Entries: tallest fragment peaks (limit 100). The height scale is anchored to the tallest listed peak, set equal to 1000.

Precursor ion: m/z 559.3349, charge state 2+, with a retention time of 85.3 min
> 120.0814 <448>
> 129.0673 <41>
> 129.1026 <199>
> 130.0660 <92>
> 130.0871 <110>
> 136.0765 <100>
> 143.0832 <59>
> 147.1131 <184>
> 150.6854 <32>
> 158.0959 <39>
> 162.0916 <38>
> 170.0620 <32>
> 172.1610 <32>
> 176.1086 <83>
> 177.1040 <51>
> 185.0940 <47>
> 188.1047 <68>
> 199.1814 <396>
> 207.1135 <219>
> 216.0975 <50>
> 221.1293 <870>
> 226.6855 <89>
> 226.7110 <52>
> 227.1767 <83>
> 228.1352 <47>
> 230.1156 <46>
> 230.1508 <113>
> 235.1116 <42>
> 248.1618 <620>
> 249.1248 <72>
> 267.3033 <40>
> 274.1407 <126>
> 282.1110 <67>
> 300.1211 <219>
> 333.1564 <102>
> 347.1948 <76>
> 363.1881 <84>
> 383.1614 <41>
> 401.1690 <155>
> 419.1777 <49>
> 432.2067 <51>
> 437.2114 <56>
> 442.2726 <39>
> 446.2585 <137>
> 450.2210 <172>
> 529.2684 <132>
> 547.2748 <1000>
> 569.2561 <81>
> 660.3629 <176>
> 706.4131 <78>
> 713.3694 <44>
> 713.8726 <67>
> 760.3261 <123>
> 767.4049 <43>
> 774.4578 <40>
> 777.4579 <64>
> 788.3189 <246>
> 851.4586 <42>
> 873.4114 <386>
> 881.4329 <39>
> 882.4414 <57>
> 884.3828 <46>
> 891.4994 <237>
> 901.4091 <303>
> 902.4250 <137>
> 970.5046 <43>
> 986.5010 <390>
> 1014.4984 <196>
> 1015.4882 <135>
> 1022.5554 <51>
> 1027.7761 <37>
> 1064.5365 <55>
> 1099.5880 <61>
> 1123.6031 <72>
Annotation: 120.08 is imm F | 129.10 is y1-H2O | 130.09 is y1-NH3 | 147.11 is y1 | 199.18 is a2 | 227.18 is b2 | 347.19 is y3 | 446.26 is y4 | 706.41 is y6 | 777.46 is y7 | 891.50 is y8
Interpretation: LLNAFIVAEK, probability 0.99
PTMs: none
Chemical formula: C53H88N12O14
Calculated mass: 1116.6543 Da
Error: +0.9 ppm
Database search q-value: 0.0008
Protein: Centromere protein L (CENPL, Q8N0S6)
Taxon: Homo sapiens
Measured neutral mass: 1116.655 Da
Stretches of unproven order: F5-I6, A8-E9

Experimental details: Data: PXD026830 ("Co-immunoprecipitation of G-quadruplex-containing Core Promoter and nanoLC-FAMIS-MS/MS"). The sample under study is from Homo sapiens. Sample details: strain: HEK293T; material: nuclear extract; extract: pull-down with biotinylated G4-containing core promoter DNA; treatment: vehicle (DMSO). The sample was digested using trypsin. Setup: Orbitrap Exploris 480, HCD.